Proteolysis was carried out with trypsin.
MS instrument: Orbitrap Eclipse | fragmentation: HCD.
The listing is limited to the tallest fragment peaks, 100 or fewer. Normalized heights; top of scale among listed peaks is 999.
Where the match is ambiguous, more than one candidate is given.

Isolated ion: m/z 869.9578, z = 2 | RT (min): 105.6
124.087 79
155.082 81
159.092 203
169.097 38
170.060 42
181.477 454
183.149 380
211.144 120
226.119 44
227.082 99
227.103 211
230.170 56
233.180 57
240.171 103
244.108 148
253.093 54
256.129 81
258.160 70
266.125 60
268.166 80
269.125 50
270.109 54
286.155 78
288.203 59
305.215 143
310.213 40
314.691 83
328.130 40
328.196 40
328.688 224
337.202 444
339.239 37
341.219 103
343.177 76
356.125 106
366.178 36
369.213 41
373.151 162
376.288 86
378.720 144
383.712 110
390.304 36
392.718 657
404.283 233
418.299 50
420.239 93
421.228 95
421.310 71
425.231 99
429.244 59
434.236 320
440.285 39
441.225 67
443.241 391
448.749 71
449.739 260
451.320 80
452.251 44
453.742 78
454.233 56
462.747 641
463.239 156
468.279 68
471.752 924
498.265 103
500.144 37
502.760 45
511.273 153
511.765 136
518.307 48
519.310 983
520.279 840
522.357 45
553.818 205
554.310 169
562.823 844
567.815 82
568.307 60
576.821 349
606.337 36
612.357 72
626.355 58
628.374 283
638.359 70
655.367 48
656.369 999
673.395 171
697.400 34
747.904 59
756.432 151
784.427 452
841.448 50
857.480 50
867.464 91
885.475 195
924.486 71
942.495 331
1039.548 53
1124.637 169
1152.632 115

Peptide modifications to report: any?
Yep: a TMTpro tag on the N-terminus.

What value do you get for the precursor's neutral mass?
The neutral mass is 1737.901 Da, from (m/z − 1.00728) × 2.

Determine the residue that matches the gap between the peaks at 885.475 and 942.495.
The observed gap, 57.020, agrees with the residue mass of glycine (G), 57.021.

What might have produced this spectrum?
(+304.21)-VDHQTGPIVWGEP
ID confidence: very strong

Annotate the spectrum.
404.283 (b1) | 519.310 (b2) | 656.369 (b3) | 784.427 (b4) | 885.475 (b5) | 942.495 (b6) | 471.752 (b6²⁺) | 1039.548 (b7) | 520.279 (b7²⁺) | 1152.632 (b8) | 576.821 (b8²⁺) | 626.355 (b9²⁺) | 747.904 (b11²⁺) | 227.103 (y2-H2O) | 638.359 (b3-H2O) | 867.464 (b5-H2O) | 924.486 (b6-H2O) | 462.747 (b6-H2O²⁺) | 463.239 (b6-NH3²⁺) | 511.273 (b7-H2O²⁺) | 511.765 (b7-NH3²⁺) | 567.815 (b8-H2O²⁺) | 568.307 (b8-NH3²⁺) | 376.288 (a1) | 628.374 (a3) | 756.432 (a4) | 857.480 (a5) | 1124.637 (a8) | 155.082 (int(GP)) | 183.149 (int(PI-CO)) | 211.144 (int(PI)) | 244.108 (int(WG)) | 253.093 (int(DH)) | 256.129 (int(TGP)) | 258.160 (int(VW-CO)) | 266.125 (int(HQ)) | 268.166 (int(GPI)) | 286.155 (int(VW)) | 310.213 (int(PIV)) | 343.177 (int(VWG)) | 369.213 (int(TGPI)) | 373.151 (int(WGE)) | 159.092 (imm W) | 305.215 (whole tag)

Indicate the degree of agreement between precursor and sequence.
A theoretical m/z of 869.9578 puts the error at 0.0 ppm.

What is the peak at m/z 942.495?
That peak, m/z 942.495, is b6: the first 6 residues (VDHQTG), charge 1+.

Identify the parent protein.
Glucose-6-phosphate isomerase (GPI, P06744, Homo sapiens), residues 371 to 383; number of other genes with the same peptide: 1.

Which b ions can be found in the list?
b1, b2, b3, b4, b5, b6, b7, b8, b9 and b11.